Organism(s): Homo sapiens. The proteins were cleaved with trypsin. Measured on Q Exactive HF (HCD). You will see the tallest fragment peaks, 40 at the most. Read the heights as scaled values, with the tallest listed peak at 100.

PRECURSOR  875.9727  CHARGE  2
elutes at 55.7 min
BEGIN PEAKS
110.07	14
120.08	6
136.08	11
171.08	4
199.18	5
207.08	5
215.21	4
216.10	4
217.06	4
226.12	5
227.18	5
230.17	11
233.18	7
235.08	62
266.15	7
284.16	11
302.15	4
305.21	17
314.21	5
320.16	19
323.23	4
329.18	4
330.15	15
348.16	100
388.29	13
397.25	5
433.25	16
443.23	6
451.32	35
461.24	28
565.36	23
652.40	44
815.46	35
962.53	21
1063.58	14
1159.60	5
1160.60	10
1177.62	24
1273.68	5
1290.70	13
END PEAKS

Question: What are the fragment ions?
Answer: {"y1": 451.32, "y2": 565.36, "y3": 652.40, "y4": 815.46, "y5": 962.53, "y6": 1063.58, "y7": 1177.62, "y8": 1290.70, "b2": 235.08, "b3": 348.16, "b4": 461.24, "y7-H2O": 1159.60, "y7-NH3": 1160.60, "y8-NH3": 1273.68, "b2-CH4SO": 171.08, "b2-H2O": 217.06, "b3-CH4SO": 284.16, "b3-H2O": 330.15, "b4-CH4SO": 397.25, "b4-H2O": 443.23, "a2": 207.08, "a3": 320.16, "a4": 433.25, "int LI-CO": 199.18, "int NT": 216.10, "int LI": 227.18, "int SLI": 314.21, "int INT": 329.18, "imm(F)": 120.08, "imm(Y)": 136.08, "intact tag": 305.21}

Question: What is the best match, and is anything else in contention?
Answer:
  M(ox)SLIINTFYSNK(tmtpro)	high